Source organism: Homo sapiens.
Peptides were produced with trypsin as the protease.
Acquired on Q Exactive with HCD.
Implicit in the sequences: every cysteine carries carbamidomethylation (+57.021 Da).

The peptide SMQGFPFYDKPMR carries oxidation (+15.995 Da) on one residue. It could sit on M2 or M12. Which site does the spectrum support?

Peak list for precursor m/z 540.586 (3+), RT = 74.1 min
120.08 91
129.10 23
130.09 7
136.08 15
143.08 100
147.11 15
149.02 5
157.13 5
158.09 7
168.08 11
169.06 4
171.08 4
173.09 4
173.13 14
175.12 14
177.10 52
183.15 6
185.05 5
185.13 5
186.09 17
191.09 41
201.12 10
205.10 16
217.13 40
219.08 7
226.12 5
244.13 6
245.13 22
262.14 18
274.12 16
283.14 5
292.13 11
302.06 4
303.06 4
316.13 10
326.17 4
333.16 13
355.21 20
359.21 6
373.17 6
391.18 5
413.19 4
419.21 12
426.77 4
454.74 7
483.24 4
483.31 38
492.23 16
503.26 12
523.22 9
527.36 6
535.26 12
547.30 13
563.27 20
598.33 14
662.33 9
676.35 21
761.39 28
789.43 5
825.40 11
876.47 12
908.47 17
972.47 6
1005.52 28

Agreement with y3 at 419.21, y8^2+ at 535.26 and y4 at 547.30 is found for M12 but not for M2. The site turns out to be M12: SMQGFPFYDKPM(+15.99)R.

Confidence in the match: 99%
Fragment assignments: 175.12 [y1], 419.21 [y3], 547.30 [y4], 662.33 [y5], 825.40 [y6], 972.47 [y7], 535.26 [y8^2+], 219.08 [b2], 158.09 [y1-NH3], 355.21 [y3-CH4SO], 483.31 [y4-CH4SO], 598.33 [y5-CH4SO], 761.39 [y6-CH4SO], 908.47 [y7-CH4SO], 1005.52 [y8-CH4SO], 503.26 [y8-CH4SO^2+], 191.09 [a2], 333.16 [QGF internal], 523.22 [PFYD internal], 120.08 [imm. F], 136.08 [imm. Y]